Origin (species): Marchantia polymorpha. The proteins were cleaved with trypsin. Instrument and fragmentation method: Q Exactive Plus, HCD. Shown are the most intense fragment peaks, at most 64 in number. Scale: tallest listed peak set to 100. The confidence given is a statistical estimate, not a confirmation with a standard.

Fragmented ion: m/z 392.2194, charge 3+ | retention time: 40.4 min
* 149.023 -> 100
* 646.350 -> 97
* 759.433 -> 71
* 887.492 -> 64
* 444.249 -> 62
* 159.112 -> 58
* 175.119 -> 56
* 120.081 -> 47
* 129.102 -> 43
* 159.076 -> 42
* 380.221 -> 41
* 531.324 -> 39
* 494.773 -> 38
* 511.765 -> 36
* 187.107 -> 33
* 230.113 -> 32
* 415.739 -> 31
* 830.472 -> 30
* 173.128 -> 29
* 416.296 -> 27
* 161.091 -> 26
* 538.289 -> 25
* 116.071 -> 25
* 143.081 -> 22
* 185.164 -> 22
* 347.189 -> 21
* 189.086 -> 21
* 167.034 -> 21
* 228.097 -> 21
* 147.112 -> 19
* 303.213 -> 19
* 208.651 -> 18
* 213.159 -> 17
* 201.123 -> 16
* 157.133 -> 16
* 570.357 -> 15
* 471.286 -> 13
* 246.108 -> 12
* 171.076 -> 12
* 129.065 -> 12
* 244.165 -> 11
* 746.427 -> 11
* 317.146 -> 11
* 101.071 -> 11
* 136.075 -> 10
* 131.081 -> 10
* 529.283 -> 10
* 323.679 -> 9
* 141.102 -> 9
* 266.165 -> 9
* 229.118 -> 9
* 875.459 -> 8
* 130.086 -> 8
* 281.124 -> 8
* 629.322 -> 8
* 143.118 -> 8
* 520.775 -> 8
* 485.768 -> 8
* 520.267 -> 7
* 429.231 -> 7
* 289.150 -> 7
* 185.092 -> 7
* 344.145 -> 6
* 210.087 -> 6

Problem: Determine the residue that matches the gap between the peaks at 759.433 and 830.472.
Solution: The gap is 71.039, which matches alanine (A), residue mass 71.037.

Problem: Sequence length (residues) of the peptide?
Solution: Residues: 11.

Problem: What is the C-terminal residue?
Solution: Arginine, written R.

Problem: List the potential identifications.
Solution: VSTGALDDIKR
Certainty: 0.99

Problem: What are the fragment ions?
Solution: 101.071 = int(GA-CO), 129.065 = int(GA), 131.081 = int(TG-CO), 159.076 = int(TG), 159.112 = a2, 161.091 = int(ST-CO), 171.076 = int(ST-H2O), 175.119 = y1, 187.107 = b2, 189.086 = int(ST), 201.123 = int(LD-CO), 208.651 = y3^2, 228.097 = int(STG-H2O), 229.118 = int(LD), 230.113 = int(TGA), 246.108 = int(STG), 266.165 = y4^2, 303.213 = y2, 317.146 = int(STGA), 323.679 = y5^2, 344.145 = int(LDD), 380.221 = y6^2, 415.739 = y7^2, 416.296 = y3, 444.249 = y8^2, 485.768 = y9-H2O^2, 494.773 = y9^2, 529.283 = y10-H2O^2, 531.324 = y4, 538.289 = y10^2, 629.322 = y5-NH3, 646.350 = y5, 759.433 = y6, 830.472 = y7, 887.492 = y8

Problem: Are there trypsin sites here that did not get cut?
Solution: The count is 1, after K10.

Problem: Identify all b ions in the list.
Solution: b2.

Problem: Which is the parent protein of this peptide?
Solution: AAA+ ATPase domain-containing protein (AXG93_1515s1050, A0A176WPP7), residues 723 to 733; it is shared, with other genes numbering 1.

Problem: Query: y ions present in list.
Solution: y1, y2, y3, y4, y5, y6, y7, y8, y9 and y10.